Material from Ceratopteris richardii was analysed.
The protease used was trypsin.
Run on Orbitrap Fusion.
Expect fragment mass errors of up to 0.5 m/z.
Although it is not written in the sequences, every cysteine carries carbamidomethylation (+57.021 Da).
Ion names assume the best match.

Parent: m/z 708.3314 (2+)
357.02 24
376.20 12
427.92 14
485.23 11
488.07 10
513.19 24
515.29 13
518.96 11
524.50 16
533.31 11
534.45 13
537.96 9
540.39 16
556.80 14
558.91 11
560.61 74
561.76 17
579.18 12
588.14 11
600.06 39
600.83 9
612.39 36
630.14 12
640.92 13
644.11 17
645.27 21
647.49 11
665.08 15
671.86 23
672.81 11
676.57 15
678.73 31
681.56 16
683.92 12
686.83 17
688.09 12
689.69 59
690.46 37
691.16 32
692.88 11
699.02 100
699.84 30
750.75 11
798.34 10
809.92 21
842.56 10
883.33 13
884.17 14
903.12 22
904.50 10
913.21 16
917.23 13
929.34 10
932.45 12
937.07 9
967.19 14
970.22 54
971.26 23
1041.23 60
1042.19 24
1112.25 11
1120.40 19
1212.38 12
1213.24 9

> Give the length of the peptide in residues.
The peptide is 14 residues long.

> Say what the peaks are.
376.20 → y4
513.19 → y5 +H
612.39 → y6 +V
798.34 → y7 +W
913.21 → y8 +D
970.22 → y9 +G
1041.23 → y10 +A
1112.25 → y11 +A
556.80 → y11++
903.12 → b9
1212.38 → b12 +HTA
357.02 → b4-H2O
427.92 → b5-H2O
600.06 → y12++ or b7-H2O
699.02 → prec-H2O++
971.26 → y9 isotope
1042.19 → y10 isotope
1213.24 → b12 isotope

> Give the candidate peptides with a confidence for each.
SESAAGDWVHTAGK (confident, 99%)

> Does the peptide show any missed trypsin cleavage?
No, none.

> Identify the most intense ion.
The identity of the m/z 699.02 peak is prec-H2O++: the whole peptide after loss of water.